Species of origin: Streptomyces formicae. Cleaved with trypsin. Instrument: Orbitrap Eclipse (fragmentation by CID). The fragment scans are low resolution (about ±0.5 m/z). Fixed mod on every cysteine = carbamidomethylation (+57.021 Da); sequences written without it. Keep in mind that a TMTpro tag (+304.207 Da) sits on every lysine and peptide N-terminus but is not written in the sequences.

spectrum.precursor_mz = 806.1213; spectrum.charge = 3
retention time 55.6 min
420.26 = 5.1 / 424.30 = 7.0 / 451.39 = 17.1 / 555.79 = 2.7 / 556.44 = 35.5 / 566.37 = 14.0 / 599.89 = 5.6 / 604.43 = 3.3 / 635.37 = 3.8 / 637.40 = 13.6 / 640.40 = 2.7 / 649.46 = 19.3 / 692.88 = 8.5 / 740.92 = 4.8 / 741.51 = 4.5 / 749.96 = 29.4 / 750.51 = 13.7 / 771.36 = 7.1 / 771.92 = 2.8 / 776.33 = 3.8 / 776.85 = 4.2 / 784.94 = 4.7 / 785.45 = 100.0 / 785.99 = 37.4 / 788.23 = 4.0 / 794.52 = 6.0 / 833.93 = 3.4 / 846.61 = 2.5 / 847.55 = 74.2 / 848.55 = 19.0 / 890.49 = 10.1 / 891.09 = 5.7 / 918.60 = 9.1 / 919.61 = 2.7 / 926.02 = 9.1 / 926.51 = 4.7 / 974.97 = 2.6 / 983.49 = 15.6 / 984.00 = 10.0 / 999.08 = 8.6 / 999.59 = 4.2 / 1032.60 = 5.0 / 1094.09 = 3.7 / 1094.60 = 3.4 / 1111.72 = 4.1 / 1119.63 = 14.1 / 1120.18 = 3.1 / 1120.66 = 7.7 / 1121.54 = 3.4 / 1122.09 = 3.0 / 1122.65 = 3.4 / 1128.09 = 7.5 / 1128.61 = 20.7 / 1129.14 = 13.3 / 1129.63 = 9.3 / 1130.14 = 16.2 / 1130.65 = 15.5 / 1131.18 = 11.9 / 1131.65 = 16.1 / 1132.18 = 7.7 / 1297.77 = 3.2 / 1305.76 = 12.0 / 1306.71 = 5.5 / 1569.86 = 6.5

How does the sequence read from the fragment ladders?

Since the precursor at m/z 806.1213 has charge 3+, its neutral mass is 2415.342 Da.

The y-ion series, read from the C-terminus, with a start of 19.018 (water plus a proton):
y1 451.39: +432.37 = K(+304.21)
y2 566.37: +114.98 = D
y3 637.40: +71.03 = A
y4 750.51: +113.11 = L/I
y5 847.55: +97.04 = P
y6 918.60: +71.05 = A
y7 1032.60: +114.00 = N
y8 1119.63: +87.03 = S
y ion 1305.76: +186.13 = possibly W, or A + D, or E + G, or S + V (order not shown)
The whole peptide (MH+) lies 1110.59 above the last y ion, matching a gap, left open

Starting from a proton (1.007), the b series reads from the N-terminus:
b1 420.26: +419.25 = D with the terminal +304.21
b ion 1111.72: +691.46 = a gap, left open
b ion 1297.77: +186.05 = possibly W, or A + D, or E + G, or S + V (order not shown)
b ion 1569.86: +272.09 = a gap, left open

Result: D<gap 691.46><gap 186.05>SNAPLADK, incomplete where a mass is shown. L stands for leucine or isoleucine, which have the same mass.

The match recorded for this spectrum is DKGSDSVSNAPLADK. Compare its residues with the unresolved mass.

691.46 Da is K[TMTpro]GSD, whose residues add up to 691.383.
186.05 Da is SV, whose residues add up to 186.100.
Calculated mass 2415.343 Da; observed 2415.342 Da.

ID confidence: 99%
Identified fragments: 420.26 -> b1 | 424.30 -> y5^2 | 451.39 -> y1 | 556.44 -> b5^2 | 566.37 -> y2 | 599.89 -> b6^2 | 637.40 -> y3 | 640.40 -> b7-H2O^2 | 649.46 -> b7^2 | 692.88 -> b8^2 | 740.92 -> b9-H2O^2 | 749.96 -> b9^2 | 750.51 -> y4 | 785.45 -> b10^2 | 833.93 -> b11^2 | 847.55 -> y5 | 848.55 -> y5 M+1 | 890.49 -> b12^2 | 918.60 -> y6 | 919.61 -> y6 M+1 | 926.02 -> b13^2 | 983.49 -> b14^2 | 999.08 -> y14^2 | 1032.60 -> y7 | 1094.60 -> b5-NH3 | 1111.72 -> b5 | 1119.63 -> y8 | 1297.77 -> b7 | 1305.76 -> y10 | 1306.71 -> y10 M+1 | 1569.86 -> b10